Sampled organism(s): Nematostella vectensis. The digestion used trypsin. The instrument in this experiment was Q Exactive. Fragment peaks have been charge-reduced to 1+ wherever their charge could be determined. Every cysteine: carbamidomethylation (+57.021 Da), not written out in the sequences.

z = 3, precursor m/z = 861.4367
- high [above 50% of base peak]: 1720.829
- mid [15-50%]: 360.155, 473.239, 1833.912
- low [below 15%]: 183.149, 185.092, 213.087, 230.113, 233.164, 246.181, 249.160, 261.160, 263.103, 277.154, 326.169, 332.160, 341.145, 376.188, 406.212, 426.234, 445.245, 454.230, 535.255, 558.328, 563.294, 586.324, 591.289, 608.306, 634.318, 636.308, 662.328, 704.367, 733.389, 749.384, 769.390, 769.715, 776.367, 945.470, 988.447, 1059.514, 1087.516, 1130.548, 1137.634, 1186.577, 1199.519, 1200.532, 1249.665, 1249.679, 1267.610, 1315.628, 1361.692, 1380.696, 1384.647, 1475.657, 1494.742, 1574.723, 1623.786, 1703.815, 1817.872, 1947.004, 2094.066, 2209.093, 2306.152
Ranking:
1. YLPDFLIPENIHANPDVVECVK, 0.99
PTMs: only the fixed ones | Monoisotopic mass: 2581.2887 Da | Precursor mass error: -0.2 ppm | Intensity explained: 86% | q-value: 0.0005 | From protein: Glycerol-3-phosphate dehydrogenase [NAD(+)] (NEMVEDRAFT_v1g211642, A7SFV6) | Protein positions: 67-88 | Organism: Nematostella vectensis | Measured neutral mass: 2581.288 Da
Assignments:
  185.092 internal PD-CO
  213.087 internal PD
  233.164 internal FL-CO
  246.181 y2
  249.160 a2
  261.160 internal FL
  263.103 internal DF
  277.154 b2
  326.169 internal LPD
  341.145 internal PEN
  360.155 internal PDF
  376.188 internal DFL
  406.212 y3
  454.230 internal IPEN
  473.239 y8 2+
  535.255 y4
  586.324 internal PDFLI
  591.289 internal PENIH
  608.306 a5
  634.318 y5
  636.308 b5
  662.328 internal PENIHA
  733.389 y6
  749.384 b6
  769.390 y20 3+
  945.470 y8
  1059.514 y9
  1130.548 y10
  1267.610 y11
  1380.696 y12
  1494.742 y13
  1623.786 y14
  1703.815 y15-NH3
  1720.829 y15
  1833.912 y16
  1947.004 y17
  2094.066 y18
  2209.093 y19
  2306.152 y20